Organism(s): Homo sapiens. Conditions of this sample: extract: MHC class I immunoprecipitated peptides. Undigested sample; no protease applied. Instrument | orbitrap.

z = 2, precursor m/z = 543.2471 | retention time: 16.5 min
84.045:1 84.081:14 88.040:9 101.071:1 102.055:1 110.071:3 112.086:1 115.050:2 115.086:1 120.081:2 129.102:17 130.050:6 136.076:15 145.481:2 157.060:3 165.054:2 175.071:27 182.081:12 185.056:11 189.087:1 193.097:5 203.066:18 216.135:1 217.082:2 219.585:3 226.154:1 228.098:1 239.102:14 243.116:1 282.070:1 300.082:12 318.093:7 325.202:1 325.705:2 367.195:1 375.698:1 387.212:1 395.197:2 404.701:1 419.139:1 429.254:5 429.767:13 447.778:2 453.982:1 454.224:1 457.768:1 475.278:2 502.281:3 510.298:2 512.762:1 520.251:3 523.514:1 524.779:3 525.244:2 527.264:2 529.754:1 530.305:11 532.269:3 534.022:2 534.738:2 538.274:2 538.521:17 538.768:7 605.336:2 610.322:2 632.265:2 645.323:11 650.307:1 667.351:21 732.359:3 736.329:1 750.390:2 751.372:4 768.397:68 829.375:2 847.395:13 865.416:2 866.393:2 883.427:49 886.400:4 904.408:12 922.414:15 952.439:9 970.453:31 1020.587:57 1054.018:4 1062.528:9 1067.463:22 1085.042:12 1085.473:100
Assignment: DSDTGRSKGY [99%]
Modifications: none
Elemental formula: C43H68N14O19
Backbone bonds with an ion: 9 of 9
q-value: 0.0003
Protein match: Probable RNA-binding protein 23 (RBM23, Q86U06)
Residues: 297-306
Protein's organism: Homo sapiens
Residues whose order the peaks leave open: none
Ion assignments: immonium K-17 (84.081); a1 (88.040); immonium R-17 (112.086); immonium Y (136.076); a2 (175.071); y1 (182.081); b2-18 (185.056); int(DT-28) (189.087); b2 (203.066); int(SK) (216.135); int(DT) (217.082); y2 (239.102); b3-18 (300.082); b3 (318.093); y3 (367.195); y7-18^2 (375.698); b4 (419.139); int(GRSK) (429.254); y4 (454.224); parent-17^2 (534.738); y5 (610.322); b6 (632.265); y6 (667.351); y7-18 (750.390); y7-17 (751.372); y7 (768.397); b8-18 (829.375); b8 (847.395); y8-18 (865.416); y8-17 (866.393); y8 (883.427); b9-18 (886.400); b9 (904.408); y9-18 (952.439); y9 (970.453)